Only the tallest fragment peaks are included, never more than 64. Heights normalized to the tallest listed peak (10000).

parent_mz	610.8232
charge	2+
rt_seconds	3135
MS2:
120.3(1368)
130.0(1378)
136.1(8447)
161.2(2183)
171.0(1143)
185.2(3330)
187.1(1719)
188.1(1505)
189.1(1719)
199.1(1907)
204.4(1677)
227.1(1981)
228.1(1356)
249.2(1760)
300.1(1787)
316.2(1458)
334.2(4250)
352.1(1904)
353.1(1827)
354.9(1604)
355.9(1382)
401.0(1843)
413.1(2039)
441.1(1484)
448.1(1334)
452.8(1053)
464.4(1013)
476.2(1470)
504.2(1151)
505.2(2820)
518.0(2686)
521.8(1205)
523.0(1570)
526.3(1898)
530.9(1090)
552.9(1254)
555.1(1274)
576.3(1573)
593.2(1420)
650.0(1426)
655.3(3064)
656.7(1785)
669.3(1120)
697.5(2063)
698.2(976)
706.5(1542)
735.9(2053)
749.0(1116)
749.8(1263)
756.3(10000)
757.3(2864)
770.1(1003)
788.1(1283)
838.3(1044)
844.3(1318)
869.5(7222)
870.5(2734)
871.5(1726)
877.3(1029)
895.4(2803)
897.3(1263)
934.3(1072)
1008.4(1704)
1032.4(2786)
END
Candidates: {"TSYLTELIDR[Label:13C(6)15N(4)]": 0.99}
Modified residues: a heavy SILAC label on R10
Chemical formula: C47[13C]6H87N9[15N]4O19
Theoretical neutral mass: 1219.6324 Da
Mass error: -0.4 ppm
Intensity explained: 42%
Bond coverage: 8 of 9
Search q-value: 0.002
Peak assignments:
m/z 756.3: y6
m/z 136.1: immonium Y
m/z 869.5: y7
m/z 334.2: b3-H2O
m/z 185.2: y1
m/z 655.3: y5
m/z 757.3: y6 isotope
m/z 1032.4: y8
m/z 870.5: y7 isotope
m/z 413.1: y3
m/z 352.1: b3
m/z 526.3: y4
m/z 300.1: y2
m/z 189.1: b2
m/z 171.0: b2-H2O

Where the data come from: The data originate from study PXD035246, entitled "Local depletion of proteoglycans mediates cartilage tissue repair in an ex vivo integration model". Sampled organism(s): Sus scrofa domesticus. Porcine articular cartilage explants were injured (cut) or left uninjured and cultured to study how damaged cartilage surfaces integrate. Newly synthesized proteins were labelled by pulsed SILAC (heavy arginine and lysine for 7 days after a light pre-culture) and the integration tissue was analysed by proteomics. Proteolysis was carried out with trypsin. The mass spectrometer used was Orbitrap Fusion Lumos, with HCD as the fragmentation method. Fragment masses are of low resolution, good to about 0.5 m/z.